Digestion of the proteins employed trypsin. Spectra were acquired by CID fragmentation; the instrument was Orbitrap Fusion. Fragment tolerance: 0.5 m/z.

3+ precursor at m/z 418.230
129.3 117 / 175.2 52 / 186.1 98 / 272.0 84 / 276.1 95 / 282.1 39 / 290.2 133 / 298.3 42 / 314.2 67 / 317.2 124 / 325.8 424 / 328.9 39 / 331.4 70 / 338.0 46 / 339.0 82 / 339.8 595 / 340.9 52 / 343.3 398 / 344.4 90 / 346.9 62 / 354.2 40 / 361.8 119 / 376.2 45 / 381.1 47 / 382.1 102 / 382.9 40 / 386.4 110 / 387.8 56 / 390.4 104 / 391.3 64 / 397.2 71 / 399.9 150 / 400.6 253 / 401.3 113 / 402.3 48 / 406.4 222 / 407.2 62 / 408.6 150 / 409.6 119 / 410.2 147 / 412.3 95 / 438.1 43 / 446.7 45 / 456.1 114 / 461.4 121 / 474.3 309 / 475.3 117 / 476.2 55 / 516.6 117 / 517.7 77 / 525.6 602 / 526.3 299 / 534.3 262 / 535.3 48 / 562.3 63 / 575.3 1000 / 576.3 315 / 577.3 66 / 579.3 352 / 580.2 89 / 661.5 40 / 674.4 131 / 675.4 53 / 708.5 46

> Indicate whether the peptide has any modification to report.
Negative.

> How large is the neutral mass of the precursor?
Computed: 1251.668 Da. Method: (m/z − 1.00728) × 3.

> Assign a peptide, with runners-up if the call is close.
GKQQHVTMPAR (0.99)

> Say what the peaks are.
{"175.2": "y1", "186.1": "b2", "290.2": "b5^2", "314.2": "b3", "338.0": "y6^2", "339.8": "b6^2", "343.3": "y3", "390.4": "b7^2", "406.4": "y7^2", "412.3": "precursor-H2O^3", "456.1": "b8^2", "461.4": "y8-H2O^2", "474.3": "y4", "475.3": "y4 isotope", "534.3": "y9^2", "575.3": "y5", "576.3": "y5 isotope", "579.3": "b5", "580.2": "b5 isotope", "674.4": "y6", "675.4": "y6 isotope"}

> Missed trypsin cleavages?
Missed after K2; count 1.

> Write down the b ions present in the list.
b2, b3, b5, b6, b7 and b8.